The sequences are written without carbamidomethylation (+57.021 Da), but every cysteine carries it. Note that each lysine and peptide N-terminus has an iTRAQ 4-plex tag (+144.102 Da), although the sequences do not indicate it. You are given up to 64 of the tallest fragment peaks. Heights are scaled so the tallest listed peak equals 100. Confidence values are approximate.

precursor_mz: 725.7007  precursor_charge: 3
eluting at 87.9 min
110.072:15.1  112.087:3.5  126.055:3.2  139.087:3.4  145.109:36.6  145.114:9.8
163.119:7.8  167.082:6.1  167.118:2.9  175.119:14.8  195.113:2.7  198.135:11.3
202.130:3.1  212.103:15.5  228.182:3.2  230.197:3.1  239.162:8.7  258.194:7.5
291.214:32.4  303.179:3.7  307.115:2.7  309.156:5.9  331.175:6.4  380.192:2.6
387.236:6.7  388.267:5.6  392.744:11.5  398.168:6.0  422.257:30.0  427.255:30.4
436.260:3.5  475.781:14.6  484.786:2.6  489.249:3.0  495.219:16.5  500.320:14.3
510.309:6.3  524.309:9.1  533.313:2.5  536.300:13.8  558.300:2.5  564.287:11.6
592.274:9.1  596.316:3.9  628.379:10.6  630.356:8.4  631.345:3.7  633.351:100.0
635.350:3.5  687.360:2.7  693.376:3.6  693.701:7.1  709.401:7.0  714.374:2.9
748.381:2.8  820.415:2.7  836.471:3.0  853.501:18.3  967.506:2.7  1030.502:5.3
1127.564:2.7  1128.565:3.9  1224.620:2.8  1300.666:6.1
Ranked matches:
#1 IELQRS(ph)PPPNADPNMK | very strong, 99%
Modifications: phosphorylation on S6; Elemental formula: C85[13C]6H152N25[15N]2O30PS; Monoisotopic mass: 2174.0799 Da; Matched intensity: 70%; Cleavages seen: 13 of 15; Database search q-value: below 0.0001; Source protein: Far upstream element-binding protein 1 (Fubp1, Q91WJ8); Location: 406-421; Organism: Mus musculus; Neutral mass: 2174.080 Da; Order taken from the database: P9-A11
Fragment ions:
291.214 → y1
422.257 → y2
536.300 → y3
633.351 → y4
748.381 → y5
1030.502 → y8
1127.564 → y9
564.287 → y9++
1224.620 → y10
258.194 → b1
387.236 → b2
500.320 → b3
628.379 → b4
392.744 → b5++
853.501 → b6-H3PO4
427.255 → b6-H3PO4++
475.781 → b7-H3PO4++
1128.565 → b8-NH3
524.309 → b8-H3PO4++
230.197 → a1
167.118 → int(PP-CO)
195.113 → int(PP)
212.103 → int(PN)
309.156 → int(PPN)
380.192 → int(PPNA)
398.168 → int(PNAD)
495.219 → int(PPNAD)
592.274 → int(PPPNAD)
112.087 → Imm-R-NH3
145.109 → tag ion

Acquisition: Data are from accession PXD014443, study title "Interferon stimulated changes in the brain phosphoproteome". Sampled organism(s): Mus musculus. Protein digestion was performed with trypsin. Data acquired on Q Exactive.